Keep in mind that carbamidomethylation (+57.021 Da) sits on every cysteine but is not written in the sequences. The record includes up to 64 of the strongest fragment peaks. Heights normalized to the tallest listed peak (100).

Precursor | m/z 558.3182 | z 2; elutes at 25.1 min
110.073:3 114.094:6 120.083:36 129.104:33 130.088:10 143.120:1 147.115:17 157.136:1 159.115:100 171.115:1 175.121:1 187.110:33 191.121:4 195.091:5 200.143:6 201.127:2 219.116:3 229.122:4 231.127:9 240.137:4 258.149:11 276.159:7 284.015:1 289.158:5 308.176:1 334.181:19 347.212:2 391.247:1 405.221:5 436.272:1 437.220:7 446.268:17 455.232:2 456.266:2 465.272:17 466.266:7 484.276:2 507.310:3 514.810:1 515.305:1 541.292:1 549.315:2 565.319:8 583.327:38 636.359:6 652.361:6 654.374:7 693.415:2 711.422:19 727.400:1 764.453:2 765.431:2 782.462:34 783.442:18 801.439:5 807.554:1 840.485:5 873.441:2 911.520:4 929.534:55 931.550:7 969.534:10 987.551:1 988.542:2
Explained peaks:
147.115: y1
276.159: y2
446.268: y4
583.327: y5
711.422: y6
782.462: y7
929.534: y8
465.272: y8^2
514.810: y9^2
187.110: b2
334.181: b3
405.221: b4
727.400: b7
840.485: b8
969.534: b9
129.104: y1-18
130.088: y1-17
258.149: y2-18
565.319: y5-18
693.415: y6-18
347.212: y6-18^2
764.453: y7-18
765.431: y7-17
911.520: y8-18
456.266: y8-18^2
515.305: b5-18
652.361: b6-18
159.115: a2
549.315: p-18^2
143.120: internal-GL-28
171.115: internal-GL
191.121: internal-FA-28
195.091: internal-HG
200.143: internal-AK
219.116: internal-FA
308.176: internal-HGL
436.272: internal-KHGL
437.220: internal-HGLE
484.276: internal-FAKH
110.073: immonium H
120.083: immonium F
Leading candidate: SVFAKHGLEK 0.99
Modifications: none; Chemical formula: C51H82N14O14; Theoretical neutral mass: 1114.6135 Da; Precursor error: +7.5 ppm; Backbone bonds with an ion: 9 of 9; Order not fixed by the main ion series: none

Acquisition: The sample derives from Homo sapiens. Proteolysis: trypsin. Fragmented by HCD.